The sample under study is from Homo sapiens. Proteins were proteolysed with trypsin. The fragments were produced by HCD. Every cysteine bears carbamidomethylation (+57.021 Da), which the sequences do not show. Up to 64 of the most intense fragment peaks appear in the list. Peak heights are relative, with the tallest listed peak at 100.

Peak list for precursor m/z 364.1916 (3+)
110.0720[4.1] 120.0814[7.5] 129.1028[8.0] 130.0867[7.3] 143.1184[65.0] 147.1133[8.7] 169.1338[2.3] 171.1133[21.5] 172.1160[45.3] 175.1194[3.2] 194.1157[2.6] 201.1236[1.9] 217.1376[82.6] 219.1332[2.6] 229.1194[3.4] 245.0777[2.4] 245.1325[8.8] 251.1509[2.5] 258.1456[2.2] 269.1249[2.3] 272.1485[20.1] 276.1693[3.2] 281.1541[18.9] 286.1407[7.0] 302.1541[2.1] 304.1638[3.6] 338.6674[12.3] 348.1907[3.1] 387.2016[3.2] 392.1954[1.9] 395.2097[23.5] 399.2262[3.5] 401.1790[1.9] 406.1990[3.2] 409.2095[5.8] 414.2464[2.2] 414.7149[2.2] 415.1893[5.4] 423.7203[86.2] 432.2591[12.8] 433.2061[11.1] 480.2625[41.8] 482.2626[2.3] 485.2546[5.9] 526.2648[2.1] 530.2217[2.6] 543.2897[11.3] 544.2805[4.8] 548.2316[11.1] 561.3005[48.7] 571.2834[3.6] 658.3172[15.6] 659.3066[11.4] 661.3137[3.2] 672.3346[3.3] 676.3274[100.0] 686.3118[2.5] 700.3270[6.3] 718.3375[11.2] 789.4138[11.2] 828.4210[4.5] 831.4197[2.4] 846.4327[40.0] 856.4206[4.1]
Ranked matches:
  MLGLDEREK (confidence 0.99)
Modified residues: none
Chemical formula: C45H79N13O16S
Share of listed intensity explained: 80%
From protein: Mediator of RNA polymerase II transcription subunit 24 (MED24, O75448)
Organism: Homo sapiens
Marked peaks:
147.1133	y1
432.2591	y3
561.3005	y4
281.1541	y4^2
676.3274	y5
338.6674	y5^2
789.4138	y6
395.2097	y6^2
846.4327	y7
423.7203	y7^2
480.2625	y8^2
245.1325	b2
302.1541	b3
659.3066	b6
129.1028	y1-H2O
130.0867	y1-NH3
258.1456	y2-H2O
414.2464	y3-H2O
543.2897	y4-H2O
272.1485	y4-H2O^2
658.3172	y5-H2O
828.4210	y7-H2O
414.7149	y7-H2O^2
217.1376	a2
143.1184	int(LG-CO)
171.1133	int(LG)
201.1236	int(LD-CO)
229.1194	int(LD)
245.0777	int(DE)
286.1407	int(GLD)
399.2262	int(LGLD)
401.1790	int(DER)
530.2217	int(DERE)